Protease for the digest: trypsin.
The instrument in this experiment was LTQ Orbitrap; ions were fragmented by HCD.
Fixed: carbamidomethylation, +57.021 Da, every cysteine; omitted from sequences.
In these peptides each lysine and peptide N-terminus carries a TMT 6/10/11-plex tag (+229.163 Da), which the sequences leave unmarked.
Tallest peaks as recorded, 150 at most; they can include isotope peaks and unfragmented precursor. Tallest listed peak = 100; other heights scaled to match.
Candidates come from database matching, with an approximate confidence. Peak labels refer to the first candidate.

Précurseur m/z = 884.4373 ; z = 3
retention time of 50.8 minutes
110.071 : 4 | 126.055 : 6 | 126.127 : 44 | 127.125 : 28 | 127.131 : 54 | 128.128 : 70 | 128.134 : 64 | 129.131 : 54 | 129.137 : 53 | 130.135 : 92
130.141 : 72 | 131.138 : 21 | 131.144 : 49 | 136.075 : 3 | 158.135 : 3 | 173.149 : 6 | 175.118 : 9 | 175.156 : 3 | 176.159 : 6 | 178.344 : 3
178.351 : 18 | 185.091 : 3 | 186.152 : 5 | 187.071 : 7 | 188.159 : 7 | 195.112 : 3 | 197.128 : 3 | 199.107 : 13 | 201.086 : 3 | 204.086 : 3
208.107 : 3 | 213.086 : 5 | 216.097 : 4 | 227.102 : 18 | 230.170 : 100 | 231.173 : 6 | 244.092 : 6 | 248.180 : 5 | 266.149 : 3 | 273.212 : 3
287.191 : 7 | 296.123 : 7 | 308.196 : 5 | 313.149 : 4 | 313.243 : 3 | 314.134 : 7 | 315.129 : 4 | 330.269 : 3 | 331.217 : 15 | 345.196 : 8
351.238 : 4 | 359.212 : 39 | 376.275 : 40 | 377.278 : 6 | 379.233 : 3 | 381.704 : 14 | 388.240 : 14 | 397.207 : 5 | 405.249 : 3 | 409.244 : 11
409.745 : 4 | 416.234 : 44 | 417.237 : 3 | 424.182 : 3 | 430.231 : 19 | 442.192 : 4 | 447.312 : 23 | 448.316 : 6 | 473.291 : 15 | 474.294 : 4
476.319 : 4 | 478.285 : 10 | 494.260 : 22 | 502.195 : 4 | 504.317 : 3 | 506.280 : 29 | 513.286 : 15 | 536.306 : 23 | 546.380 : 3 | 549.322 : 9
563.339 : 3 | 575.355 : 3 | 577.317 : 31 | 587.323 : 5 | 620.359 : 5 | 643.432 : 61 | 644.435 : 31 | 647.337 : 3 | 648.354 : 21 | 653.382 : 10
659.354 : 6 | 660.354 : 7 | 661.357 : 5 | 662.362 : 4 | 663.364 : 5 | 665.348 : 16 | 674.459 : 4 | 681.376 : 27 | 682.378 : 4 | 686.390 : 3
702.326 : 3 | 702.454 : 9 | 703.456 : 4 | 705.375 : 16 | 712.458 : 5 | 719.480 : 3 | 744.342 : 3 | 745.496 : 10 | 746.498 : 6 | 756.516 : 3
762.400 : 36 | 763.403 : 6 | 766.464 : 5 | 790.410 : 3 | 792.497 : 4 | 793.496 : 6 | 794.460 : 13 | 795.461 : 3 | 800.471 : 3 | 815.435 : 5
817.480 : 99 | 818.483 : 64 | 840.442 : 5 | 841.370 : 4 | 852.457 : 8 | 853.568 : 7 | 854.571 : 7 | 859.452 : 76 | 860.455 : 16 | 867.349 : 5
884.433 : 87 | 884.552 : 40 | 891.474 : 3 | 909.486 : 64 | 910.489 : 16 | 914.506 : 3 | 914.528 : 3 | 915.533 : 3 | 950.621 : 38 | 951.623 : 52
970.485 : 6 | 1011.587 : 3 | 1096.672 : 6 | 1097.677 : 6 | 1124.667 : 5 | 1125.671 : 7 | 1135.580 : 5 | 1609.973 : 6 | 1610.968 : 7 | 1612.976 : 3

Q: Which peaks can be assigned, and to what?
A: 376.275 [y1], 536.306 [y2], 665.348 [y3], 762.400 [y4], 381.704 [y4++], 859.452 [y5], 430.231 [y5++], 494.260 [y6++], 287.191 [b1], 416.234 [b2], 513.286 [b3], 681.376 [b5], 794.460 [b6], 909.486 [b7], 1135.580 [b9], 647.337 [y3-H2O], 970.485 [y6-NH3], 663.364 [b5-H2O], 891.474 [b7-H2O], 388.240 [a2], 653.382 [a5], 766.464 [a6], 884.433 [prec+++], 244.092 [internal GGE], 266.149 [internal PPA], 296.123 [internal PES-H2O], 314.134 [internal PES], 315.129 [internal GGEA], 379.233 [internal PPAL], 397.207 [internal PALD], 442.192 [internal PESQ], 230.170 [cleaved tag], 126.127 [tag reporter], 127.125 [tag reporter], 127.131 [tag reporter], 128.128 [tag reporter], 128.134 [tag reporter], 129.131 [tag reporter], 129.137 [tag reporter], 130.135 [tag reporter], 130.141 [tag reporter], 131.138 [tag reporter], 131.144 [tag reporter], 231.173 [cleaved tag iso1], 377.278 [y1 iso1], 417.237 [b2 iso1], 682.378 [b5 iso1], 763.403 [y4 iso1], 795.461 [b6 iso1], 860.455 [y5 iso1], 910.489 [b7 iso1]

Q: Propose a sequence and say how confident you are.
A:
#1 GEPPALDPESQGGEAQPPECK 99%

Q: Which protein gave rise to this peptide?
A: FK506-binding protein 15 (Fkbp15, Q6P9Q6, Mus musculus), residues 1099 to 1119.

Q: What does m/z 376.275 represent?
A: At m/z 376.275 the ion is y1, which denotes the last residue (K), charge 1+.